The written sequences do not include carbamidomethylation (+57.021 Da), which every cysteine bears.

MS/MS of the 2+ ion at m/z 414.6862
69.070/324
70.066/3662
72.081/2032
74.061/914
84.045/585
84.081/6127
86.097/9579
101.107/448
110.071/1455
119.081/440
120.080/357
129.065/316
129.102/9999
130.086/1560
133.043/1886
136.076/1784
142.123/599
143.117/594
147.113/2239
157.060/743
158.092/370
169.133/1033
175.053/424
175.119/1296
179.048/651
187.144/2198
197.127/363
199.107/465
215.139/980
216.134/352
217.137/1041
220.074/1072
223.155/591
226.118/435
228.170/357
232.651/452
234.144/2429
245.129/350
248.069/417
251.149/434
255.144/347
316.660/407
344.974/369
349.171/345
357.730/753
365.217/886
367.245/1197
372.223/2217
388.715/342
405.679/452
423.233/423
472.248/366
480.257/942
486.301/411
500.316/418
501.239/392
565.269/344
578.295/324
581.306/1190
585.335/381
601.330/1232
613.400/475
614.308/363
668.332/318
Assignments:
175.12 y1
423.23 y3
480.26 y4
581.31 y5
668.33 y6
248.07 b2
158.09 y1-NH3
133.04 a1
220.07 a2
405.68 prec-H2O^2+
74.06 immonium T
120.08 immonium F
Proposed peptide: CSTGTFR
How sure: probable
Other contenders: none
PTMs: only the fixed ones
Calculated monoisotopic mass: 827.3596 Da
Precursor error: -2.1 ppm
Cleavages seen: 5 of 6
Order not fixed by the main ion series: T5-F6

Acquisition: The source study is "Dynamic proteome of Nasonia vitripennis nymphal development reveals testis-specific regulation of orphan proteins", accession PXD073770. Source organism: Nasonia vitripennis. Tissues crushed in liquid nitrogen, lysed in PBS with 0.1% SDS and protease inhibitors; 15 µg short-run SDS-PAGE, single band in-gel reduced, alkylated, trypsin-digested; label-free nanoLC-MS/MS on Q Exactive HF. Digestion protease: trypsin. The data come from Q Exactive HF.